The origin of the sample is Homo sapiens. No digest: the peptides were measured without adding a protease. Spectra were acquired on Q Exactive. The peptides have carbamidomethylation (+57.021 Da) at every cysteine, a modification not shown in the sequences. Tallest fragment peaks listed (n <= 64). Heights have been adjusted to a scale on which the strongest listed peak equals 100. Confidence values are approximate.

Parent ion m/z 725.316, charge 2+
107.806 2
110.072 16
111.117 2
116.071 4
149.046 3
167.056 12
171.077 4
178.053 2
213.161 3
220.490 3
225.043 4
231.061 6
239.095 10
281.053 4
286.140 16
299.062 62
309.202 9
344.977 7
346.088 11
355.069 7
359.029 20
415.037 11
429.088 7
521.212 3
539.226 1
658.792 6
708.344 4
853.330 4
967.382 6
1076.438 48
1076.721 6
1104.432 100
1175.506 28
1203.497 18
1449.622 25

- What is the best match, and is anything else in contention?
  DDDLEHQGGHVLD 0.99

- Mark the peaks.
  - 1104.432: b10
- 1076.438: a10
- 1175.506: a11
- 1449.622: prec
- 1203.497: b11
- 110.072: imm H
- 346.088: b3
- 231.061: b2
- 658.792: b12²⁺
- 967.382: b9
- 853.330: b7